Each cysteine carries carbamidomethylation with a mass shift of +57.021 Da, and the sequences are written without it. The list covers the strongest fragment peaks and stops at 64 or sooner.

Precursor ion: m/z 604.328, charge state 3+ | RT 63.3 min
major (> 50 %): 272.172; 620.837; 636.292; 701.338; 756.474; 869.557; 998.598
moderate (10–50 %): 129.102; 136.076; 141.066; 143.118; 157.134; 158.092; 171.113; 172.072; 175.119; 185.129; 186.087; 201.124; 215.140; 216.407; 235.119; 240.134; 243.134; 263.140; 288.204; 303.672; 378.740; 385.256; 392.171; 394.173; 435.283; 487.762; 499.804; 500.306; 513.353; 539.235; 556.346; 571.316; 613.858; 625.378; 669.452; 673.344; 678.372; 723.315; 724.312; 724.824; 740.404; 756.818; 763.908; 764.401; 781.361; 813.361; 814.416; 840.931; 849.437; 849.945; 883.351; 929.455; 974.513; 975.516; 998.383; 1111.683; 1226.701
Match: LGNGNEDIELSGVKIPR
Posterior probability: 99%
Modified residues: none; Molecular formula: C77H131N23O27; Calculated mass: 1809.9585 Da; Share of listed intensity explained: 44%; Backbone bonds with an ion: 12 of 16; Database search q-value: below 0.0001; Taxon: Streptococcus mutans; Measured neutral mass: 1809.962 Da; Order not shown by the fragments: G4-E6, S11-V13
Peak assignments: y7 = 756.474; y9 = 998.598; y8 = 869.557; y2 = 272.172; y1 = 175.119; y1-NH3 = 158.092; a2 = 143.118; b2 = 171.113; y4 = 513.353; internal IE-CO = 215.140; y3 = 385.256; y16 2+ M+1 = 849.945; y11 = 1226.701; internal LS = 201.124; y9 2+ M+1 = 500.306; y14 2+ = 763.908; internal GN = 172.072; y7 2+ = 378.740; y9 2+ = 499.804; y16-NH3 2+ = 840.931; y16 2+ = 849.437; y10 = 1111.683; y10 2+ = 556.346; internal IE = 243.134; y8 2+ = 435.283; y11 2+ = 613.858
Probable co-eluting peptide: QRIDGMIDCSPFGCR/3 at m/z 604.61, with y3 = 392.171; y4 = 539.235; y5 = 636.292; b6 = 701.338; y7 = 883.351; b8 = 929.455; y8 = 998.383

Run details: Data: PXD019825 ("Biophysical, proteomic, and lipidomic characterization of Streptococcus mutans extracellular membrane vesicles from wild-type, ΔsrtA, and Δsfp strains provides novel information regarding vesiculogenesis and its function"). The sample comes from Streptococcus mutans serotype C. Sample conditions: material: cytoplasmic membrane; medium: Terleckyj defined medium; genotype: wild type. The peptides result from digestion with trypsin. Analysis was carried out on Q Exactive HF.